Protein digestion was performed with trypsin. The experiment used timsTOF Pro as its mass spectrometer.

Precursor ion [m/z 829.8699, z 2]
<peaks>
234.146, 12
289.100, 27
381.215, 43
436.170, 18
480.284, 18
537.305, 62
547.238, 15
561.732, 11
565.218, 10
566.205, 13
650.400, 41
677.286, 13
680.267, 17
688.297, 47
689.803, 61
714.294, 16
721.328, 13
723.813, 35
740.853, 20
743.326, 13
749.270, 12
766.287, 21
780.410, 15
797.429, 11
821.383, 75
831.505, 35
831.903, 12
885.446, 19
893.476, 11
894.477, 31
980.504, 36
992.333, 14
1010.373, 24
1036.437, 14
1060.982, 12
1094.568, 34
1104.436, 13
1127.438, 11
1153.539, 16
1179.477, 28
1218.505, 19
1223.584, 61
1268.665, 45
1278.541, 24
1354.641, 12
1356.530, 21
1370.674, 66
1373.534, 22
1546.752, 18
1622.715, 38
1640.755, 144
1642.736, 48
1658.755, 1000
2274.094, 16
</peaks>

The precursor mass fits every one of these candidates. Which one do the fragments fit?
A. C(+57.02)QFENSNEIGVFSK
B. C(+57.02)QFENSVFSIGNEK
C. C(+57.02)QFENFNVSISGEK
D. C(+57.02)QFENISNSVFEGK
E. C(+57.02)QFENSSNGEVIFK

Choice A, C(+57.02)QFENSNEIGVFSK. Count the b and y ions that match: 16 for A, 9 for B, 7 for C, 7 for D and 9 for E.

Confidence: good
Annotation: 234.146: y2, 289.100: b2, 381.215: y3, 436.170: b3, 480.284: y4, 537.305: y5, 565.218: b4, 650.400: y6, 740.853: y13-H2O^2+, 749.270: b6-NH3, 766.287: b6, 893.476: y8, 980.504: y9, 992.333: b8-NH3, 1094.568: y10, 1104.436: b9-H2O, 1179.477: b10, 1223.584: y11, 1278.541: b11, 1370.674: y12, 1658.755: p